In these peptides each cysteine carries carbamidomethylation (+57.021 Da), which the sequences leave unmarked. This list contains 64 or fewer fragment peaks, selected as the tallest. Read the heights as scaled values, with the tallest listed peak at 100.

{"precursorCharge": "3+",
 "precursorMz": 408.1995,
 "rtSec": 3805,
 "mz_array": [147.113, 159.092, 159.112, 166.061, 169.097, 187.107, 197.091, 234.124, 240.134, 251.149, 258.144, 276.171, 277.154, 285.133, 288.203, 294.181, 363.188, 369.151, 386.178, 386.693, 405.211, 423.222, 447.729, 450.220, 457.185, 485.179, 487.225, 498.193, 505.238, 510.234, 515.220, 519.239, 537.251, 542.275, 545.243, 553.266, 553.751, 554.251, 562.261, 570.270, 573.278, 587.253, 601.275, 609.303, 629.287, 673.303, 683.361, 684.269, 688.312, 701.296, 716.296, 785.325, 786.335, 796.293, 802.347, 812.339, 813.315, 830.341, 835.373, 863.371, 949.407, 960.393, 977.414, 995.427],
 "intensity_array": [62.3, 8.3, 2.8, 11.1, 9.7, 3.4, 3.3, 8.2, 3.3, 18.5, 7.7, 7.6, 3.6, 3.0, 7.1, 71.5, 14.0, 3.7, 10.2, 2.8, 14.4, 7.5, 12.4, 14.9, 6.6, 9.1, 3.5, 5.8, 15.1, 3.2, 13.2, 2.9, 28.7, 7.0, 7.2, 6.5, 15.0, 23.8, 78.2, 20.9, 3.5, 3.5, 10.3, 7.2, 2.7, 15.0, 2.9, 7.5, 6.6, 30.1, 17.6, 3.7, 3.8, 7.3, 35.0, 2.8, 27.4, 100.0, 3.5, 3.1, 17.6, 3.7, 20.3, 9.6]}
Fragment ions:
y(8)²⁺	562.26
y(2)	294.18
y(1)	147.11
y(7)²⁺	505.24
y(8)-NH3²⁺	553.75
y(3)-H2O	405.21
internal NDRE	515.22
y(6)²⁺	447.73
internal REWE	601.28
internal NDR	386.18
imm. W	159.09
b(4)-H2O²⁺	234.12
y(2)-H2O	276.17
y(3)	423.22
y(4)	609.30
y(2)-NH3	277.15
internal DREW	587.25
b(2)-NH3	197.09
First choice: VNDREWEFK
Probability correct: 99%
Modified residues: none
Formula: C55H79N15O17
Share of listed intensity explained: 39%
Cleavages seen: 7 of 8
From protein: Flagellar hook protein FlgE (B9G79_02495, A0A1Z3N4W1)
Precursor neutral mass: 1221.577 Da
Likely co-fragmented peptide: IHFDGLSSSEK, 3+, precursor 407.20. Ions: b(2) 251.15, y(3) 363.19, y(4) 450.22, y(5) 537.25, b(5) 570.27

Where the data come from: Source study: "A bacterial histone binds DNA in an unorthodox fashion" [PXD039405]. Sample details: organism: Bdellovibrio bacteriovorus; material: cells; extract: whole cell extract; method: Q Exactive, HCD, 120 min gradient. Cleaved with trypsin. Fragmented by HCD.